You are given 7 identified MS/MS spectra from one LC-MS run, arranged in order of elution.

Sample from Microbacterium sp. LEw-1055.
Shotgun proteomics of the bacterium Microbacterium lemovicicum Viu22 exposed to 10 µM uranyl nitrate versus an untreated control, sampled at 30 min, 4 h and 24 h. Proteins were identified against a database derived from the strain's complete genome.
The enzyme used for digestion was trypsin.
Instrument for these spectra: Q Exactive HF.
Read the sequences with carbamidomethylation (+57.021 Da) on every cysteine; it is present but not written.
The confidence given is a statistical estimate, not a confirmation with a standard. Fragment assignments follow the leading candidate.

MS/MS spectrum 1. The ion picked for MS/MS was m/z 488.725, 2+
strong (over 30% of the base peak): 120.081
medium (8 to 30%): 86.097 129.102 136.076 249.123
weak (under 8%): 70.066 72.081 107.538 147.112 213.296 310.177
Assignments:
mz,ion
120.081,F immonium
129.102,y1-H2O+
136.076,Y immonium
147.112,y1+
249.123,a2+
310.177,y2+
Suggested sequence: FEQDFYK
How sure: 90%
Mods: none | Explained intensity: 78%

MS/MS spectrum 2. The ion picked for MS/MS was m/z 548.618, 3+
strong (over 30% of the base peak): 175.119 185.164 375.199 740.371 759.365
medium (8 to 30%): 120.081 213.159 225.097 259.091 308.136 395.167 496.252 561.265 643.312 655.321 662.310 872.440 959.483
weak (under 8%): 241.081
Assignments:
mz,ion
120.081,F immonium
175.119,y1+
185.164,a2+
213.159,b2+
225.097,int HS
375.199,y3+
561.265,y5+
662.310,y6+
759.365,y7+
872.440,y8+
959.483,y9+
Suggested sequence: VLFSTHSIPTADAER
How sure: 99%
Mods: none | Explained intensity: 76% | Protein match: Coproporphyrin III ferrochelatase (cpfC, A0A2T7WN91) | Location: 209-223

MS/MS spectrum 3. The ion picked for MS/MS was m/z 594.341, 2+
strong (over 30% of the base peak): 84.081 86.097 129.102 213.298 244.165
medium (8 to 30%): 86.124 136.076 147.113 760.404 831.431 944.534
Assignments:
mz,ion
84.081,K-NH3 immonium
86.097,L/I immonium
129.102,y1-H2O+
147.113,y1+
244.165,y2+
760.404,b6+
831.431,b7+
944.534,b8+
Suggested sequence: RVEFIDAIPK
How sure: 90%
Mods: none | Explained intensity: 73% | Protein match: AMP-dependent synthetase (NS220_05155, A0A147EZD0) | Location: 502-511

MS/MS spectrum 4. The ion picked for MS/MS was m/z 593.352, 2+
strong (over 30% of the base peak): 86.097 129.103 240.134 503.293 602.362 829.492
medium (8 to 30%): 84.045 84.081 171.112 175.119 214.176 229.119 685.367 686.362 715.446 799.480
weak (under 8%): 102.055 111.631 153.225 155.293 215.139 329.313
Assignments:
mz,ion
86.097,L/I immonium
171.112,int VA
175.119,y1+
240.134,b3-H2O+
503.293,y5+
602.362,y6+
715.446,y7+
829.492,y8+
Suggested sequence: GTVVNLVVATGR
How sure: 90%
Mods: none | Explained intensity: 62%

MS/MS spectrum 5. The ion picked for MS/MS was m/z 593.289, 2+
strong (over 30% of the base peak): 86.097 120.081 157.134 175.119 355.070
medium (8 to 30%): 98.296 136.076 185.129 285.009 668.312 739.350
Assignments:
mz,ion
86.097,L/I immonium
120.081,F immonium
136.076,Y immonium
157.134,a2+
175.119,y1+
185.129,b2+
668.312,y5+
739.350,y6+
Suggested sequence: ALFDAGLYCR
How sure: 90%
Mods: only the fixed ones | Explained intensity: 83%

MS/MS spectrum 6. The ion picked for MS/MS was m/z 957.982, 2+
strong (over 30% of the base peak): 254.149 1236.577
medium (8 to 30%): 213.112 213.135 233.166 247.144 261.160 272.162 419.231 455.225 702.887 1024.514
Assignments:
mz,ion
233.166,int FI-CO
247.144,int VF
254.149,b3-H2O+
261.160,int FI
272.162,b3+
419.231,b4+
1024.514,y9+
1236.577,y11+
Suggested sequence: ATVFIFPDLNTGNNTYK
How sure: 90%
Mods: none | Explained intensity: 77%

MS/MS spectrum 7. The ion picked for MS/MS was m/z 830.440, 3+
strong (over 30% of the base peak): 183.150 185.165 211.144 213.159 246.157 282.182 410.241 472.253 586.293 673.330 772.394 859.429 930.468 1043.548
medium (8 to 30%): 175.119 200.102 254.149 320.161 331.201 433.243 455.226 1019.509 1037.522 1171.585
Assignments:
mz,ion
175.119,y1+
183.150,int PL-CO
185.165,a2+
200.102,int AQ
211.144,int PL
213.159,b2+
246.157,y2+
282.182,int PLA
320.161,int VGY
410.241,int PLAQ
433.243,int LVGY
455.226,y4-NH3+
472.253,y4+
586.293,y5+
673.330,y6+
772.394,y7+
859.429,y8+
930.468,y9+
1019.509,b10-H2O+
1037.522,b10+
1043.548,y10+
1171.585,y11+
Suggested sequence: VLVGYYGSPTPLAQLASVSNPEAR
How sure: 99%
Mods: none | Explained intensity: 98%